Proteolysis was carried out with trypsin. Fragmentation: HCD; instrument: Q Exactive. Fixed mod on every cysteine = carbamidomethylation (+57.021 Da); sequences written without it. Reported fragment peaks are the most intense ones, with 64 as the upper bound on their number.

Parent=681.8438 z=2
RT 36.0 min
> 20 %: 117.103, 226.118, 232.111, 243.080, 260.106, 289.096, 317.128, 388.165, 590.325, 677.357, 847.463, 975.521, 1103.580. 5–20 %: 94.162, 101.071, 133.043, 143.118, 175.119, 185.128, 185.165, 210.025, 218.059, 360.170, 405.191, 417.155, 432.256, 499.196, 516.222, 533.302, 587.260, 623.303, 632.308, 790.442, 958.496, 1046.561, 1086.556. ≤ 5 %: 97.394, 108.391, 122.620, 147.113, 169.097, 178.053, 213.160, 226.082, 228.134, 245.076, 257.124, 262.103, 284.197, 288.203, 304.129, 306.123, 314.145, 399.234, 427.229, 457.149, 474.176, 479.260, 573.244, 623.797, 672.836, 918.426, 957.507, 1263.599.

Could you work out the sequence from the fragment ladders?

Precursor: m/z 681.8438; charge: 2+; neutral mass: 1361.673 Da.

y series, C-terminal end first, starting from the mass of water plus a proton (19.018):
y1 175.119: +156.101 = R
y2 288.203: +113.084 = L/I
y4 432.256: +144.053 = possibly G + S
y5 533.302: +101.046 = T
y6 590.325: +57.023 = G
y7 677.357: +87.032 = S
y8 790.442: +113.085 = L/I
y9 847.463: +57.021 = G
y10 975.521: +128.058 = Q
y11 1046.561: +71.040 = A
y12 1103.580: +57.019 = G
y13 1263.599: +160.019 = C(+57.02)
Subtract the last y ion from the whole peptide (MH+): 99.08 = V

Stepping through the b ions from the N-terminus, beginning from a proton (1.007):
b2 260.106: +259.099 = possibly C(+57.02) + V, or M + Q
b3 317.128: +57.022 = G
b4 388.165: +71.037 = A
b5 516.222: +128.057 = Q
b6 573.244: +57.022 = G

The steps fix VCGAQGLSGT<gap 144.053>LR, where a mass stands for residues that they leave open. Mass does not tell L from I, so L stands for either.

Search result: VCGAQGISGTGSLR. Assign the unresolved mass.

144.053: GS, 144.053 by calculation
Total: 1361.672 Da calculated, 1361.673 Da from the precursor.

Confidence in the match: firm, 99%
Annotation:
101.07  imm. Q
133.04  imm. C(cam)
175.12  y1
218.06  int(CG)
232.11  a2
257.12  int(GAQ)
260.11  b2
288.20  y2
289.10  int(CGA)
314.15  int(GAQG)
317.13  b3
360.17  a4
388.17  b4
417.16  int(CGAQ)
432.26  y4
479.26  y10-H2O^2+
499.20  b5-NH3
516.22  b5
533.30  y5
573.24  b6
590.33  y6
623.30  y13-H2O^2+
623.80  y13-NH3^2+
632.31  y13^2+
672.84  precursor-H2O^2+
677.36  y7
790.44  y8
847.46  y9
957.51  y10-H2O
958.50  y10-NH3
975.52  y10
1046.56  y11
1086.56  y12-NH3
1103.58  y12
1263.60  y13